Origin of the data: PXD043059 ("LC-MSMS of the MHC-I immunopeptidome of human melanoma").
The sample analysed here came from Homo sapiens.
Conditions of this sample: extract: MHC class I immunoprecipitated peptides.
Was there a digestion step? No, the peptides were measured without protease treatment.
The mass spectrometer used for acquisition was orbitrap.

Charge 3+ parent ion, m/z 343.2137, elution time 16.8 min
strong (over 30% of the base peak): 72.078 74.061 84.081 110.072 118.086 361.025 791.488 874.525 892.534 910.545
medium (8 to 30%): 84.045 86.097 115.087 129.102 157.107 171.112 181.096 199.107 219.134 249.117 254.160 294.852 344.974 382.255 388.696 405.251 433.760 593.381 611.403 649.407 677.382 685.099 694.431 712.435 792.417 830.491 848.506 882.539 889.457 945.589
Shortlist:
1) RPKKTPTTV 0.99
Modified residues: none; Formula: C45H82N14O13; Intensity explained: 42%; Bond coverage: 5 of 8; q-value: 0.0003; Taxon: Homo sapiens; Neutral mass: 1026.619 Da
Explained peaks:
ion	m/z
T immonium	74.061
K-NH3 immonium	84.081
y1	118.086
internal-TP-CO	171.112
internal-TP-H2O	181.096
internal-TP	199.107
y2	219.134
b2	254.160
b3	382.255
b7(2+)	405.251
b5-H2O	593.381
b5	611.403
b7-H2O	791.488
b8-H2O	892.534
b8	910.545